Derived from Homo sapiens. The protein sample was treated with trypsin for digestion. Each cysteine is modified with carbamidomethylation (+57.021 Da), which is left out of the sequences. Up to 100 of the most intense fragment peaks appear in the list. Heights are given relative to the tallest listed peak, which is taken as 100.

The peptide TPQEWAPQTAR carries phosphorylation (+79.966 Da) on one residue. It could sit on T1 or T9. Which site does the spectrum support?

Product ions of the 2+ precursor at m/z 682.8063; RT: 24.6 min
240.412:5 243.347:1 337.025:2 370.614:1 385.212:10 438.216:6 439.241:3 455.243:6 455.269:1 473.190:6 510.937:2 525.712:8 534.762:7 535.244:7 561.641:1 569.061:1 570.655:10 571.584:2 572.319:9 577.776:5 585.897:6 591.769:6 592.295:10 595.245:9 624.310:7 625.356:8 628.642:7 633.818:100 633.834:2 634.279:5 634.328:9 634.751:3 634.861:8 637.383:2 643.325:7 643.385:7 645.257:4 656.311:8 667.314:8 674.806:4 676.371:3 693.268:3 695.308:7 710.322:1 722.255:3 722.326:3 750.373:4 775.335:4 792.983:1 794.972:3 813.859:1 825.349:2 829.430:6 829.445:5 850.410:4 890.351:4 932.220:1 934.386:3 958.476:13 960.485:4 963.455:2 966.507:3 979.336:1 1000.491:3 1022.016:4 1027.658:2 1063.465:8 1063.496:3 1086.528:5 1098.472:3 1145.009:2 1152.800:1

Site assignment: T1 (T(ph)PQEWAPQTAR). T1 fits y5 at 572.319, y10++ at 592.295 and y8 at 958.476; the alternative, T9, fails to.

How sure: almost certain
Peak assignments:
633.818 p-H3PO4++
958.476 y8
592.295 y10++
572.319 y5
534.762 y9-H2O++
695.308 b6-H3PO4
829.430 y7
1086.528 y9
890.351 b7
722.255 b5